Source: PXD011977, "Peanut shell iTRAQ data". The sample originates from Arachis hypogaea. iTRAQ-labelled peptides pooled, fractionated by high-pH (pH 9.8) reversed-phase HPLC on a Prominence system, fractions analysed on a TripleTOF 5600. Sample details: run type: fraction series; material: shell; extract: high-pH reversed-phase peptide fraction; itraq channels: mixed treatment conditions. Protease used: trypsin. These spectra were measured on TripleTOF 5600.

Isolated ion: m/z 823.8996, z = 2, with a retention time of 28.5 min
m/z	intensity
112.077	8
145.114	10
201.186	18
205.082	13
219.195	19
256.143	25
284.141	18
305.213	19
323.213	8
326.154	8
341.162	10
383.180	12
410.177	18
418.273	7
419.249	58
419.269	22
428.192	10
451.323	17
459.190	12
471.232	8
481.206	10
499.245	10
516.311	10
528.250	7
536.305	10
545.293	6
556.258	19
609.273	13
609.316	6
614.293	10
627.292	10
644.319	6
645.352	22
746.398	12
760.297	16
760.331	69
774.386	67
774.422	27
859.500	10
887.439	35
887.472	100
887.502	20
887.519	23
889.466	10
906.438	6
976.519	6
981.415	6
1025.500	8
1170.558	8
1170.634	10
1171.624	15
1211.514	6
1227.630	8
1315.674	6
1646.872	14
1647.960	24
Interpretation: (itraq8)-NPEEIPWGSAGAD [99%]
Molecular formula: C65[13C]7H107N18[15N]O25
Precursor error: -2.7 ppm
Share of listed intensity explained: 42%
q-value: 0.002
Residues the ladder does not order: P6-G8, S9-G11, A12-D13
Fragment annotation:
205.082 → y2
760.331 → y8
419.249 → b1
516.311 → b2
645.352 → b3
774.386 → b4
887.472 → b5
1227.630 → b8
459.190 → y6-18
746.398 → a4
341.162 → internal PWG
428.192 → internal PWGS
305.213 → whole tag